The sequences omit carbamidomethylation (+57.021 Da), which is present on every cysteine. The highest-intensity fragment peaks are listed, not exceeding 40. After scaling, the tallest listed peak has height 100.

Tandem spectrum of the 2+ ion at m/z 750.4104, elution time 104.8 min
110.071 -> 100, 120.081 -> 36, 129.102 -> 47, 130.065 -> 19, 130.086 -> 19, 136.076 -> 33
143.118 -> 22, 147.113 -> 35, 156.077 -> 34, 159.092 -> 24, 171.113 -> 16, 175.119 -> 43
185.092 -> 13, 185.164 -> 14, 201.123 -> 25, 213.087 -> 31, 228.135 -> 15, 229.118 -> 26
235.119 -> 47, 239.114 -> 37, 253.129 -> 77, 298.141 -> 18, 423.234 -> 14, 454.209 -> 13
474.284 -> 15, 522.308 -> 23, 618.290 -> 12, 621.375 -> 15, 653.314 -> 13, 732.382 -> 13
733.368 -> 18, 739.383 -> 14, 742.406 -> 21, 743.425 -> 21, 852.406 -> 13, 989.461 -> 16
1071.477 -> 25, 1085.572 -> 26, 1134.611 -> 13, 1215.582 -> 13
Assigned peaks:
156.077	y1
253.129	y2
239.114	b2
423.234	b4
522.308	b5
621.375	b6
1134.611	b11
235.119	y2-H2O
110.071	immonium H
159.092	immonium W
Candidate: HTIAVVWGGVNIPH
How sure: 0.99
Modified residues: none; Theoretical neutral mass: 1498.8045 Da; Matched intensity: 37%; Bonds covered: 7 of 13; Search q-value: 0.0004; Order taken from the database: H1-T2, I3-A4, W7-N11

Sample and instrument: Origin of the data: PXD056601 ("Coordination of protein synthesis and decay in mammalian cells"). Species: Mus musculus. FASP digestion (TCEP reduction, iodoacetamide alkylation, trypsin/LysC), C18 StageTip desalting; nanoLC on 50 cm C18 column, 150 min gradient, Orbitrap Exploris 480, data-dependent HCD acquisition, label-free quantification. Digestion enzyme: trypsin. For these measurements the instrument was Orbitrap Exploris 480 and fragmentation was done by HCD.